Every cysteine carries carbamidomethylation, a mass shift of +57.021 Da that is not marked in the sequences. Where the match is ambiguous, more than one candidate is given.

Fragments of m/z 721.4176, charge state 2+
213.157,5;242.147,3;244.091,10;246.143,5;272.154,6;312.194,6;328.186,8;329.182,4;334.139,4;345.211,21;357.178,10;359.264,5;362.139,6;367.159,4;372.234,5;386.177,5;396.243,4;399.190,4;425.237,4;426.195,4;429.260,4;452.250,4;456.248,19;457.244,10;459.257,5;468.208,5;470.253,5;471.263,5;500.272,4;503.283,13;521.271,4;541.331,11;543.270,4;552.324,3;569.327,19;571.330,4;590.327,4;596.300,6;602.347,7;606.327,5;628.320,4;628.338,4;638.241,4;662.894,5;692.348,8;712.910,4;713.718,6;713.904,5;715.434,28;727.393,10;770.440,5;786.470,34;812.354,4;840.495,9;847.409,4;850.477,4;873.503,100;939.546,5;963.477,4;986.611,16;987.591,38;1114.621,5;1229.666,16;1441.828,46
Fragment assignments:
  503.283 y4+
  602.347 y5+
  715.434 y6+
  786.470 y7+
  873.503 y8+
  1229.666 y11+
  213.157 b2+
  328.186 b3+
  456.248 b4+
  569.327 b5+
  727.393 b7+
  840.495 b8+
  939.546 b9+
  606.327 y11-H2O++
  541.331 a5+
  712.910 precursor-NH3++
  1441.828 precursor+
  242.147 internal QI
  244.091 internal DQ
  329.182 internal QIS
  357.178 internal IDQ
Putative peptide: VIDQISALVENLK
Certainty: confident
Close rivals: none in contention
Chemical formula: C64H112N16O21; Calculated mass: 1440.8188 Da; Precursor error: +1.3 ppm; Intensity explained: 58%; Backbone bonds with an ion: 8 of 12; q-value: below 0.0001; Residues the ladder does not order: V1-I2, E10-K13

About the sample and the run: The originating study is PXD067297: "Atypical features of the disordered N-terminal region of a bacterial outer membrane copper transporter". The origin of the sample is Caulobacter vibrioides NA1000. Sample conditions: strain: NA1000; medium: PYE. Proteins were subjected to digestion with trypsin. For these measurements the instrument was timsTOF Pro.